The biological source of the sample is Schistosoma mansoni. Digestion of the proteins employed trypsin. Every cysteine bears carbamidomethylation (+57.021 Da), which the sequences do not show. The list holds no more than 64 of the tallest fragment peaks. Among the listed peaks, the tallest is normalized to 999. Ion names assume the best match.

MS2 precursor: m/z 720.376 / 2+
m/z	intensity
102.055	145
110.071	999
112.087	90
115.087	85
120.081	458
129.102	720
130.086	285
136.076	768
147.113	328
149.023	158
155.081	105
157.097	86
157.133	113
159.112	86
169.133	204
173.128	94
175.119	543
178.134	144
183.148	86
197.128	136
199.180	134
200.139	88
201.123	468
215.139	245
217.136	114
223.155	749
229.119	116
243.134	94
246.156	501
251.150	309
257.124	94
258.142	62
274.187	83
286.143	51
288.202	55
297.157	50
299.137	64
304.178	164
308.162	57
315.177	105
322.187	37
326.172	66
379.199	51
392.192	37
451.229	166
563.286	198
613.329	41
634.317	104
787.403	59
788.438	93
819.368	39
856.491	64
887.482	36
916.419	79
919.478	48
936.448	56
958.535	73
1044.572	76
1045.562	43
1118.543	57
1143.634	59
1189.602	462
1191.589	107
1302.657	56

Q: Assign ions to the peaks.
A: 110.07 immonium H, 112.09 immonium R-NH3, 175.12 y1, 223.16 a2, 246.16 y2, 251.15 b2, 258.14 int AVS, 304.18 b3-H2O, 322.19 b3, 634.32 b6-H2O, 788.44 y8, 887.48 y9, 958.54 y10, 1118.54 y11, 1189.60 y12, 1302.66 y13

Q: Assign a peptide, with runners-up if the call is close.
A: HIACAVSGLVADAR, secure

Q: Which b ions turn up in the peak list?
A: b2 and b3.

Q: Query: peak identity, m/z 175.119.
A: m/z 175.119 is labelled y1, which refers to the last residue (R), charge 1+.

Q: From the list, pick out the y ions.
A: y1, y2, y8, y9, y10, y11, y12 and y13.

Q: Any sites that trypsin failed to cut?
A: Missed sites: 0.